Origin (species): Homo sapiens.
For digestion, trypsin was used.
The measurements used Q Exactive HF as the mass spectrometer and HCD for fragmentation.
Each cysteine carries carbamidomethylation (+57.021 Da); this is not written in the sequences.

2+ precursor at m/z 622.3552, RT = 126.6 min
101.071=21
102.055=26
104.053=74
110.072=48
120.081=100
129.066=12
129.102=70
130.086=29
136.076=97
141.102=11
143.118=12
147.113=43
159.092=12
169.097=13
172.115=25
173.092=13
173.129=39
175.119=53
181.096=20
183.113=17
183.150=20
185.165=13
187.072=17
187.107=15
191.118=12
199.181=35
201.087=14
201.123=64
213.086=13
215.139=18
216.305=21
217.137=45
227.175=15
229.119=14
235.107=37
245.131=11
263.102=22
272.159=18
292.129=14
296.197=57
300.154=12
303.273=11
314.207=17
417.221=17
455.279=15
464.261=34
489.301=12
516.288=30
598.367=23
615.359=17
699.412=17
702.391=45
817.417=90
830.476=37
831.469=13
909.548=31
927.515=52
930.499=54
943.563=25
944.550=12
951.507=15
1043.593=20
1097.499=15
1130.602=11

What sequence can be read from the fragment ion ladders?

Taking the precursor at m/z 622.3552 with its charge of 2+, we get a neutral mass of 1242.696 Da.

The y series goes from the C-terminus, and its starting value is water plus a proton (19.018):
y1 175.119: +156.101 = R
y3 417.221: +242.102 = a mass that would fit N + Q
y4 516.288: +99.067 = V
y5 615.359: +99.071 = V
y6 702.391: +87.032 = S
y7 817.417: +115.026 = D
y8 930.499: +113.082 = L/I
y9 1043.593: +113.094 = L/I
Between the last y ion and the whole peptide (MH+): 200.11 = a mass that would fit L/I + S, or T + V

Stepping through the b ions from the N-terminus, beginning from a proton (1.007):
b2 201.123: +200.116 = a mass that would fit L/I + S, or T + V
b3 314.207: +113.084 = L/I

Combined: {200.116}LLDSVV{242.102}R. These steps give only the mass of each gap. L is written for L/I.

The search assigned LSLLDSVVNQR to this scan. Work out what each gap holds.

Gap 200.116 -> LS (200.116)
Gap 242.102 -> NQ (242.102)
Whole peptide: calculated 1242.693 Da, measured 1242.696.

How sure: 0.99
Interpreted peaks: 101.071 -> imm(Q), 173.129 -> a2, 175.119 -> y1, 183.113 -> b2-H2O, 201.123 -> b2, 296.197 -> b3-H2O, 314.207 -> b3, 417.221 -> y3, 516.288 -> y4, 615.359 -> y5, 702.391 -> y6, 817.417 -> y7, 930.499 -> y8, 1043.593 -> y9